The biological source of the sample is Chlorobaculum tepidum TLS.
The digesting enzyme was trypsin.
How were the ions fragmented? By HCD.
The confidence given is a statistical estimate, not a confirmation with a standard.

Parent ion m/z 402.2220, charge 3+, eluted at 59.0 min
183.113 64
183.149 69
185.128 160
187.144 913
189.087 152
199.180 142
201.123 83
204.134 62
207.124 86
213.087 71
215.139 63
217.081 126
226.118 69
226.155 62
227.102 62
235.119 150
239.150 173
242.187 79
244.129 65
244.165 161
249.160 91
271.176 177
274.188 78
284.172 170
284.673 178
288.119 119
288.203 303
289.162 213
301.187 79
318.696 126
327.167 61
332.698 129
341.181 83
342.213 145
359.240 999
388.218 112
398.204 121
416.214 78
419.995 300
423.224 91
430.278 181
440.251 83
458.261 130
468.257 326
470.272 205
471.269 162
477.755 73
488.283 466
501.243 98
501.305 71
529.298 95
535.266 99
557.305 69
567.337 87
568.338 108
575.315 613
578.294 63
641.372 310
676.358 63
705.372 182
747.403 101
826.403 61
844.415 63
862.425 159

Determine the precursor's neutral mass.
Mass (neutral) 1203.644 Da, computed as (m/z − 1.00728) × 3.

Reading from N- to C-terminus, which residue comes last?
R, that is, arginine.

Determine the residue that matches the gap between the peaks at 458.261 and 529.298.
The gap comes to 71.037. The residue that fits is alanine (A), residue mass 71.037.

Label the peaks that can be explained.
288.203 y2; 359.240 y3; 488.283 y4; 575.315 y5; 676.358 y6; 747.403 y7; 862.425 y8; 215.139 b2; 458.261 b4; 529.298 b5; 271.176 y2-17; 342.213 y3-17; 470.272 y4-18; 557.305 y5-18; 844.415 y8-18; 440.251 b4-18; 187.144 a2; 501.305 a5; 185.128 AI internal; 189.087 TS internal; 217.081 SE internal; 242.187 LK internal; 244.129 KD internal; 288.119 DAT internal; 416.214 KDAT internal

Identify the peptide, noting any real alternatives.
TLKDATSEAIR
Confidence: confident, 99%
Next best: -

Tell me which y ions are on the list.
y2, y3, y4, y5, y6, y7 and y8.

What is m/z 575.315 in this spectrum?
The m/z 575.315 peak is y5, meaning the last 5 residues (SEAIR), charge 1+.

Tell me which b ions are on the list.
b2, b4 and b5.